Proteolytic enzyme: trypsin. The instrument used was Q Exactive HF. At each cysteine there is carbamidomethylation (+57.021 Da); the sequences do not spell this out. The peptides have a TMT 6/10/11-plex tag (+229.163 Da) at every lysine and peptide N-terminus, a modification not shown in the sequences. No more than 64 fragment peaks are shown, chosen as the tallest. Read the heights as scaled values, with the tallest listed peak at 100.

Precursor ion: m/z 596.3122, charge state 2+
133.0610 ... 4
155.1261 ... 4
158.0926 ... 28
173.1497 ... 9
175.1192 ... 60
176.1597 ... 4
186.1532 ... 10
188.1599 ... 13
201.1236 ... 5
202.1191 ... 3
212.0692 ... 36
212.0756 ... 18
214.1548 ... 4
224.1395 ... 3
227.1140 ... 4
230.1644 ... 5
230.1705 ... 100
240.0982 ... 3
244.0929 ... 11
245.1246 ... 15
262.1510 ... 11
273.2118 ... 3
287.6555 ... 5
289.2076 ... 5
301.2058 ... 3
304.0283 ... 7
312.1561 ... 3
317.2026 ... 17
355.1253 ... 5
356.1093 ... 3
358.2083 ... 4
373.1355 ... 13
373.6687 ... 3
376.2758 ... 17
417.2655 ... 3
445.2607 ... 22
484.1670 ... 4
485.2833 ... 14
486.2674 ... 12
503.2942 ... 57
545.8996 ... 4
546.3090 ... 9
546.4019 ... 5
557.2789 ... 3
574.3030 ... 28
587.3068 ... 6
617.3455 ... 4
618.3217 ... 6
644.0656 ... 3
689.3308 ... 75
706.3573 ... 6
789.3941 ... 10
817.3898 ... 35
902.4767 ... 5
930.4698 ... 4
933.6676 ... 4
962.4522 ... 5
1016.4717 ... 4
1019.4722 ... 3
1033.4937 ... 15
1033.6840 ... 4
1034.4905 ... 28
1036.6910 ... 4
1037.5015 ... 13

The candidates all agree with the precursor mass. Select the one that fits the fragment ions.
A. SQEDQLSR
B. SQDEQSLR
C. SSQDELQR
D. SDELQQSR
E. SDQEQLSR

It's A: SQEDQLSR.

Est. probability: 0.99
Annotation:
- intact tag, 230.1705
- b4+, 689.3308
- y1+, 175.1192
- y4+, 503.2942
- b5+, 817.3898
- b3+, 574.3030
- y1-NH3+, 158.0926
- b2+, 445.2607
- b1+, 317.2026
- y2-NH3+, 245.1246
- y4-H2O+, 485.2833
- internal-QED, 373.1355
- y4-NH3+, 486.2674
- internal-DQ, 244.0929
- y2+, 262.1510
- a5+, 789.3941
- a3+, 546.3090
- y5+, 618.3217
- parent-H2O++, 587.3068
- a6+, 902.4767
- a1+, 289.2076
- internal-QED-H2O, 355.1253
- internal-LS, 201.1236
- y3-NH3+, 358.2083
- b6+, 930.4698
- b3-NH3+, 557.2789
- a2+, 417.2655